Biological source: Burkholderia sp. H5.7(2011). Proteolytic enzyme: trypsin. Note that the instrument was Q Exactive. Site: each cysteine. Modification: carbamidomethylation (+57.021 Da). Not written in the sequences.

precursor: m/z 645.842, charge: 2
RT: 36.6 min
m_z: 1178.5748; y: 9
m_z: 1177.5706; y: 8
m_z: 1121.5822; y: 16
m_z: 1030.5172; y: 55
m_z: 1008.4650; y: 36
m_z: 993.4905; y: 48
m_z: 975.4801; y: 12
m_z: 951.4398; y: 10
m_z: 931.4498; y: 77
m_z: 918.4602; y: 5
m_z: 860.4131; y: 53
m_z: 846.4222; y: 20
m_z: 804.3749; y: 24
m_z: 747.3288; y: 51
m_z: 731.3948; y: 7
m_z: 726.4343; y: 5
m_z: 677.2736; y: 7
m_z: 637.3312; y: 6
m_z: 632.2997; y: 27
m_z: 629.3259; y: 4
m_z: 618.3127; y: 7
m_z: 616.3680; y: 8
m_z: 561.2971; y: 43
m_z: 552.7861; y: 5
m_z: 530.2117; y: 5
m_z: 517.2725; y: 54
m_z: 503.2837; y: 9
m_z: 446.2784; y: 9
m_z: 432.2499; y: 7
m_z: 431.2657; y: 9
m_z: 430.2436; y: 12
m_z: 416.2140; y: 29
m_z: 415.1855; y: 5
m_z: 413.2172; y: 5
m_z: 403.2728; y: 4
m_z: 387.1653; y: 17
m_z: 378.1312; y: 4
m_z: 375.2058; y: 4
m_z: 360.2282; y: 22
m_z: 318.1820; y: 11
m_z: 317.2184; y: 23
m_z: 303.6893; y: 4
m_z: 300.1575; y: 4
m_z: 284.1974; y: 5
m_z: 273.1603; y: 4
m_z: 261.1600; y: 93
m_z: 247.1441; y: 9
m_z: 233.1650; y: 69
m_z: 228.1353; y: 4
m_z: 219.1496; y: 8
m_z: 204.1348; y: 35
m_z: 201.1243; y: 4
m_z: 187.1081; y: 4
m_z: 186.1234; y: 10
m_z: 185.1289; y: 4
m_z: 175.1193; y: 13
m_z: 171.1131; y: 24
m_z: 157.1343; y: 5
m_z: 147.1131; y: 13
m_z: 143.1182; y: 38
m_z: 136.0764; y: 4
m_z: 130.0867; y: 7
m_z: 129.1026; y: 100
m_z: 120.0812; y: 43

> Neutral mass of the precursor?
The m/z less the proton mass (1.00728), all multiplied by 2, is 1289.669 Da.

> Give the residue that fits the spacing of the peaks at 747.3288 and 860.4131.
Peak-to-peak difference 113.0843; matches leucine or isoleucine (L/I), residue mass 113.0841.

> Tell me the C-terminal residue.
Arginine (R).

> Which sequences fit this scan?
#1 IFVALDDSPSAR, probability 0.99

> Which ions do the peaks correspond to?
120.0812 → imm. F
143.1182 → internal VA-CO
157.1343 → internal AL-CO
171.1131 → internal VA
175.1193 → y1
185.1289 → internal AL
219.1496 → internal FV-CO
233.1650 → a2
247.1441 → internal FV
261.1600 → b2
284.1974 → internal VAL
300.1575 → internal ALD
318.1820 → internal FVA
360.2282 → b3
403.2728 → a4
413.2172 → y4-NH3
415.1855 → internal ALDD
430.2436 → y4
431.2657 → b4
517.2725 → y5
632.2997 → y6
637.3312 → p-NH3²⁺
747.3288 → y7
860.4131 → y8
931.4498 → y9
1030.5172 → y10

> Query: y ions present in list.
y1, y4, y5, y6, y7, y8, y9 and y10.